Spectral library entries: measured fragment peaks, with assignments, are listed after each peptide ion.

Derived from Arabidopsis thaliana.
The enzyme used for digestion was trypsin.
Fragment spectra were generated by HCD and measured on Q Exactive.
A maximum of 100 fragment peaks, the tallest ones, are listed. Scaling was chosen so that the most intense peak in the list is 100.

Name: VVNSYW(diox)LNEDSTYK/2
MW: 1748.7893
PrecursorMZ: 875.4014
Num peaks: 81
129.051 11
129.102 16 y1-H2O
129.508 3
130.064 3
130.086 6 y1-NH3
136.075 29 imm Y
147.113 19 y1
157.060 3
157.083 25
158.963 3
171.135 5
171.148 100 a2
174.055 4
174.087 5 internal NS-CO
181.096 4
184.071 3 internal NS-H2O
199.143 72 b2
202.048 4
202.081 22 internal NS
214.117 9 internal VN
220.972 4
231.445 5
239.088 10
244.164 10
257.160 5
268.165 3
292.127 3
293.148 4 y2-NH3
303.174 3
310.175 12 y2
313.185 17 b3
319.139 5
320.122 10
321.142 5
332.158 3 internal W(diox)L
347.132 10 internal NSY-H2O
365.145 18 internal NSY
372.221 4 a4
382.137 5 internal YW(diox)
382.207 9 b4-H2O
397.219 4
400.217 12 b4
408.161 3
411.221 5 y3
419.190 6
431.228 4
434.224 5
437.838 3
446.202 4 internal W(diox)LN
469.174 4
498.254 26 y4
503.255 5
518.257 3
546.072 12
546.160 21
546.319 4
583.211 4 internal NSYW(diox)
613.278 23 y5
614.298 4
689.316 11
724.306 3 y6-H2O
742.321 10 y6
752.720 3
802.401 3
839.333 4 y7-NH3
856.366 52 y7
873.438 3
941.478 10
944.477 10
956.513 14
957.512 19
969.446 43 y8
1170.497 16 y9-NH3
1187.514 35 y9
1244.641 5
1272.652 17
1350.583 23 y10
1437.609 21 y11
1534.660 5
1535.644 4
1551.648 21 y12
Match confidence: very likely

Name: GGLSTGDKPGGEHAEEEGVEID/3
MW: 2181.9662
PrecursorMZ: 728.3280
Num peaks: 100
157.134 10
158.964 11
185.128 8
197.127 6
204.134 11
215.138 6
225.123 2
226.116 2
228.134 3 b3
229.117 2 y2-H2O
231.798 2
239.093 3
243.133 2
247.128 27 y2
297.155 2 b4-H2O
299.059 7
301.057 2
315.166 9 b4
336.150 6
355.068 6
359.027 3
360.027 5
361.025 5
398.203 3 b5-H2O
430.089 2
431.085 2
446.260 3
465.196 7
482.221 2
483.211 2
490.649 3
498.184 2
532.810 2
554.678 2
555.200 2
563.683 5
569.252 6
572.692 2
579.271 2
587.298 6
588.261 3 b7
612.701 5
613.723 2
618.709 2
627.711 5
632.799 2 b14^2
641.216 2
646.249 8
650.220 7
656.227 9
665.228 12
666.262 3
682.243 2
687.251 5
687.749 5
693.751 2
696.255 9
697.314 8 b15^2
697.804 6
701.291 7
702.274 7
702.756 2
703.782 2
705.263 32
710.298 24
711.263 36
714.270 43
716.356 5 b8
718.773 3
719.271 5
720.269 100
741.314 2
761.839 14 b16^2
812.358 5
826.359 17 b17^2
841.369 2
845.864 6 b18-H2O^2
854.874 57 b18^2
881.397 2
890.409 20
895.401 7 b19-H2O^2
904.408 30 b19^2
934.444 2
942.341 2
950.925 3
952.427 2
952.939 6
954.922 2
959.918 6 b20-H2O^2
968.929 49 b20^2
993.380 2
1193.563 6 b13
1194.546 3
1221.499 7
1349.580 2
1393.614 2
1394.621 2
1419.585 5
1521.616 2
1522.624 5
Match confidence: near certain

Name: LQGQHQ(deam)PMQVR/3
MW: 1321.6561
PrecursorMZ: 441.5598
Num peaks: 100
101.071 7 imm Q
102.056 8
110.072 21 imm H
120.081 2
129.055 3
129.066 2
129.102 11
131.118 27
136.076 4
147.065 2
147.076 2
147.113 3
156.076 3
157.083 3
158.093 2 y1-NH3
158.964 100
168.077 1
169.060 4
175.119 16 y1
186.088 4
186.124 3
197.128 1
208.096 5
215.139 3
221.103 1
225.123 9 b2-NH3
239.113 2
242.150 9 b2
249.099 5
257.160 1 y2-NH3
266.125 5
267.108 10
268.650 4
274.188 6 y2
282.648 1 b5^2
288.108 1
296.135 2
304.992 1
305.136 9
315.674 9 y5^2
323.146 11 internal GQH
328.921 1
340.171 1
344.883 5
345.879 1
346.934 3
346.973 2
357.158 3 internal PMQ
359.028 2
362.892 2
364.944 3
402.247 8 y3
406.183 8
417.255 4
420.860 1
422.856 1
422.946 3
424.196 3
425.671 4
430.712 4
433.193 1
434.179 13
435.175 3
447.349 4
448.232 3
448.724 15 y7^2
451.204 5 internal QGQH
452.189 10 internal GQHQ(deam)
503.749 3
504.243 3 y8-NH3^2
523.251 2
523.747 6
532.257 3
532.436 4
533.291 6 y4
535.222 4
540.773 1
541.266 12 y9^2
542.262 3
547.217 3
547.299 1
562.237 6
563.223 12
564.219 2
564.293 1 b5
580.249 1
587.776 6
588.267 4
595.793 3
596.288 21
596.784 31 y10-NH3^2
605.300 5 y10^2
613.314 1 y5-NH3
630.339 86 y5
633.284 3
741.371 3
758.396 5
759.385 15 y6
895.453 1
896.439 8 y7
Match confidence: near certain